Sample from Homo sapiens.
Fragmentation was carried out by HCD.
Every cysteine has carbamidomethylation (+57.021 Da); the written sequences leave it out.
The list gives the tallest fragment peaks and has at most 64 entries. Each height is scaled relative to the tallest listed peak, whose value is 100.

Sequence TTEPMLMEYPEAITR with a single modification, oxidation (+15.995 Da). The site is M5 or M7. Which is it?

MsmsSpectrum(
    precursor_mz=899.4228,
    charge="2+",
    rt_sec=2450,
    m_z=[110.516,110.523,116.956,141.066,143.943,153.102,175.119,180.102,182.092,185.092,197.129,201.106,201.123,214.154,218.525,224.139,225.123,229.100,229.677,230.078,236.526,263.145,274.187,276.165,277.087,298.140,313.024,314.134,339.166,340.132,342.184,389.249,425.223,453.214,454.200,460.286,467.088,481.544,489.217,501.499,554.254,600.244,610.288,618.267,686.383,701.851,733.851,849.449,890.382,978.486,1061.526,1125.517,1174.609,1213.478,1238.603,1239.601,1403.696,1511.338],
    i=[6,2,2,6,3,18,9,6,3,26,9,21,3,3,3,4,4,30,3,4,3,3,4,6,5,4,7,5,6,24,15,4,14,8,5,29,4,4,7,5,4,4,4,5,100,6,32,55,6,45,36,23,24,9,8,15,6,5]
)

Looking at y9 at 1125.517 and y10 at 1238.603, the match is with M7, not with M5. Answer: M7 (TTEPMLM[+15.9949]EYPEAITR).

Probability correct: 0.99
Fragment annotation:
175.119: y1
276.165: y2
389.249: y3
460.286: y4
686.383: y6
849.449: y7
425.223: y7²⁺
978.486: y8
1125.517: y9
1238.603: y10
733.851: y12²⁺
1061.526: y9-CH4SO
554.254: y9-H2O²⁺
1174.609: y10-CH4SO
701.851: y12-CH4SO²⁺
185.092: b2-H2O
314.134: b3-H2O
201.106: internal PM-CO
229.100: internal PM
277.087: internal M[+15.9949]E
298.140: internal PEA
342.184: internal PML
489.217: internal PMLM[+15.9949]